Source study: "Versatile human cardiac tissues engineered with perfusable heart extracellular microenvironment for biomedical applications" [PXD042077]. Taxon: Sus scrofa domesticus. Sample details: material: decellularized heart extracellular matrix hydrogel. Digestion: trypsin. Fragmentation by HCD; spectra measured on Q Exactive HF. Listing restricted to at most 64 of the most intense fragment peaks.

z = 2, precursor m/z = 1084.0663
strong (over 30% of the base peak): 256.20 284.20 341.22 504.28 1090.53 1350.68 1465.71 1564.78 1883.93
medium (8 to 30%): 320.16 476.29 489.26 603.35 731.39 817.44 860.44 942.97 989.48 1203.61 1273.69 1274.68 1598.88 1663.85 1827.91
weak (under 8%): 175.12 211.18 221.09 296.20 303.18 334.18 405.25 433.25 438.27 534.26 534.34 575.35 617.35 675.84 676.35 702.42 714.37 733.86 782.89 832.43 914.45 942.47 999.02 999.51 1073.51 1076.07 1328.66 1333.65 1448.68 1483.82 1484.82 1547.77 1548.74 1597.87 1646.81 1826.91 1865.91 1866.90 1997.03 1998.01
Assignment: (cam)-IIGYVVDFLTEENKWQR [probable]
Formula: C100H151N25O29
Theoretical neutral mass: 2166.1110 Da
Intensity explained: 89%
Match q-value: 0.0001
Interpreted peaks: b3 = 341.22, a2 = 256.20, b4 = 504.28, y12 = 1564.78, y11 = 1465.71, y15 = 1883.93, y10 = 1350.68, y8 = 1090.53, b2 = 284.20, y13 = 1663.85, b5 = 603.35, y9 = 1203.61, a4 = 476.29, y6 = 860.44, y5 = 731.39, b7 = 817.44, y3 = 489.26, y7 = 989.48, y15^2+ iso1 = 942.97, y14 iso1 = 1827.91, GYV internal = 320.16, y14 = 1826.91, y1 = 175.12, y15^2+ = 942.47, y2 = 303.18, y4 = 617.35, y11-NH3 = 1448.68, a5 = 575.35, y16 = 1997.03, b6 = 702.42, y15-NH3 = 1866.90, y16^2+ = 999.02, y12^2+ = 782.89, y8-NH3 = 1073.51, IGY internal = 334.18, y15-H2O = 1865.91, GY internal = 221.09, y10^2+ iso1 = 676.35, y10-NH3 = 1333.65, y13^2+ = 832.43, y10^2+ = 675.84, IGYV internal = 433.25, y5-NH3 = 714.37, y13-NH3 = 1646.81